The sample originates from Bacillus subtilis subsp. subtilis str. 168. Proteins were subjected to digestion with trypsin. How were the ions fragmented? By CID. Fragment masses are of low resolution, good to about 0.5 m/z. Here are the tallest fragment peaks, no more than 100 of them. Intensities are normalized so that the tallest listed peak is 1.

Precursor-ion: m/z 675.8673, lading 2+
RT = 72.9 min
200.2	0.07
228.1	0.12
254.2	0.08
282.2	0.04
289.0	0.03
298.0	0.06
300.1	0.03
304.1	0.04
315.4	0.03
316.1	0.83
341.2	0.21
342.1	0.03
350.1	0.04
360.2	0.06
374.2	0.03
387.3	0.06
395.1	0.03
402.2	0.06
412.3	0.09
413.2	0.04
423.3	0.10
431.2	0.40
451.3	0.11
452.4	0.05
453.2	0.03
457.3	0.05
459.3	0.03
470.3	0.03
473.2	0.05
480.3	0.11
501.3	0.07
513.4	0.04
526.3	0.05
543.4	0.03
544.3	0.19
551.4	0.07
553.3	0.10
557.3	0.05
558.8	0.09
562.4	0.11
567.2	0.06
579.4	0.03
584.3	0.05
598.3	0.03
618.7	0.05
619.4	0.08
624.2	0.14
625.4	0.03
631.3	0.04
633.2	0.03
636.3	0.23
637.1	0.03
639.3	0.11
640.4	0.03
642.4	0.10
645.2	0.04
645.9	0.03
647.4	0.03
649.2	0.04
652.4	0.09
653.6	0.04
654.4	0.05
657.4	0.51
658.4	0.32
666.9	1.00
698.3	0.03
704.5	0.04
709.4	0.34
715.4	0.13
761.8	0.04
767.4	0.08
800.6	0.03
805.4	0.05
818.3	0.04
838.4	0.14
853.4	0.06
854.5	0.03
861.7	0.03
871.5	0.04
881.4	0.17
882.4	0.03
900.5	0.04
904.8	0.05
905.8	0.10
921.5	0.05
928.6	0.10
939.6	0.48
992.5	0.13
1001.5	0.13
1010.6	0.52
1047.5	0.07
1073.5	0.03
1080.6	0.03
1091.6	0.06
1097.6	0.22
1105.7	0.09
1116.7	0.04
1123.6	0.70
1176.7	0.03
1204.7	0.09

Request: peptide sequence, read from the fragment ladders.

The neutral mass calculated from the precursor m/z 675.8673 and charge 2+ is 1349.720 Da.

y series read C-terminus first; origin at water plus a proton (19.018):
y 423.3: +404.3 = an open gap
y 480.3: +57.0 = G
y 551.4: +71.1 = A
y 652.4: +101.0 = T
y 709.4: +57.0 = G
y 838.4: +129.0 = E
y 939.6: +101.2 = T
y 1010.6: +71.0 = A
y 1123.6: +113.0 = L/I
From the final y ion to the whole peptide (MH+): 227.1 = maybe A + R, or K/Q + V, or L/I + N; order not shown

b ladder from the N-terminus, baseline proton = 1.007:
b2 228.1: +227.1 = maybe A + R, or K/Q + V, or L/I + N; order not shown
b3 341.2: +113.1 = L/I
b4 412.3: +71.1 = A
b5 513.4: +101.1 = T
b6 642.4: +129.0 = E
b8 800.6: +158.2 = maybe A + S, or G + T; order not shown
b9 871.5: +70.9 = A
b10 928.6: +57.1 = G
b11 1091.6: +163.0 = Y
b12 1204.7: +113.1 = L/I
From the last b ion to the whole peptide (MH+ - H2O): 128.0 = K/Q

Reading, N- to C-terminus: <227.1>LATEGTAGYL(K/Q) (unresolved stretches are given as masses). L = Leu or Ile.

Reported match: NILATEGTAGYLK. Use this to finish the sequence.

The gap of 227.1 is NI, calculated 227.127.
Its calculated mass is 1349.719 Da, and the precursor gives 1349.720.

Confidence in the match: near certain
Peak identities: a2 at 200.2; b2 at 228.1; b3 at 341.2; b4 at 412.3; y3 at 423.3; y4 at 480.3; b5 at 513.4; y5 at 551.4; y11-H2O++ at 553.3; y11++ at 562.4; b6-H2O at 624.2; b6 at 642.4; y6 at 652.4; parent-H2O++ at 666.9; y7 at 709.4; b8 at 800.6; y8 at 838.4; b9-H2O at 853.4; b9 at 871.5; y9-H2O at 921.5; b10 at 928.6; y9 at 939.6; y10-H2O at 992.5; y10 at 1010.6; b11-H2O at 1073.5; b11 at 1091.6; y11-H2O at 1105.7; y11 at 1123.6; a12 at 1176.7; b12 at 1204.7